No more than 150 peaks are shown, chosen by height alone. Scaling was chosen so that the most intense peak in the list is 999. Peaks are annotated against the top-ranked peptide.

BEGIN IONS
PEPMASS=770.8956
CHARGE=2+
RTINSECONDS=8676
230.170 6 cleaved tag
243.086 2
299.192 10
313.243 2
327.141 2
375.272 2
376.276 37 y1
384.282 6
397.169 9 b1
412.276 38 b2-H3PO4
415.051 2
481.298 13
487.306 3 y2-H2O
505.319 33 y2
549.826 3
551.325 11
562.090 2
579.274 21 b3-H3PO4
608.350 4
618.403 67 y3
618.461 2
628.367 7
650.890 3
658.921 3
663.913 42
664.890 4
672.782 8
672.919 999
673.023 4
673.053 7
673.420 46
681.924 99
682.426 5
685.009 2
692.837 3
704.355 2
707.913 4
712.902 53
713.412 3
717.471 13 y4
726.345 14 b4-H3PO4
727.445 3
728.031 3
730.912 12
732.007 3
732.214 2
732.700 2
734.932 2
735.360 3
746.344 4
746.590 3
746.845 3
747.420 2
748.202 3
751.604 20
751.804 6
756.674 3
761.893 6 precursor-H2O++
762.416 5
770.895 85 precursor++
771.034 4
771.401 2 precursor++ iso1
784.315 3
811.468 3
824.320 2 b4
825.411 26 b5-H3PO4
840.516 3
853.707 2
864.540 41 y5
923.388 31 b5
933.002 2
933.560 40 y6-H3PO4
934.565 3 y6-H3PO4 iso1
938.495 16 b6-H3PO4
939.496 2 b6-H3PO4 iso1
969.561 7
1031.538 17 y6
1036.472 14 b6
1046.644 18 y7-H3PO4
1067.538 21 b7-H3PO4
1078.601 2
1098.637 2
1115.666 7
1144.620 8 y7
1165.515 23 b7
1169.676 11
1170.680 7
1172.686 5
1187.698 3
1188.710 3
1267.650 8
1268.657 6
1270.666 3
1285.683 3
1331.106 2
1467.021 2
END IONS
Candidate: [+229.1629]-S[+79.9663]IS[+79.9663]FVLEK[+229.1629]
Chance of being right: 0.99
PTMs: a TMT 6/10/11-plex tag on the N-terminus, phosphorylation on S1, phosphorylation on S3 and a TMT 6/10/11-plex tag on K8; Formula: C59[13C]8H113N11[15N]2O23P2; Theoretical neutral mass: 1539.7757 Da; Intensity explained: 28%; Source protein: YL1 nuclear protein, putative (PF3D7_1464000, Q8IKJ7); Taxon: Plasmodium falciparum; Measured neutral mass: 1539.777 Da; Residues the ladder does not order: none

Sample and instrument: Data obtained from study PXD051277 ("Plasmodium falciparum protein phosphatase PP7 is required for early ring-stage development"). This one is from Plasmodium falciparum 3D7. Experimental condition: strain: 3D7 DiCre PP7-HA:loxP; material: schizonts (saponin-lysed parasite pellet); medium: RPMI 1640 with Albumax II in human erythrocytes; extract: SMOAC phosphopeptide enrichment, basic reversed-phase fractionation; tmt channels: vehicle (DMSO) vs rapamycin-induced PP7 disruption, 5 each; fraction: fraction 4. Protease used: trypsin. The instrument was Orbitrap Eclipse, and the fragmentation method was CID.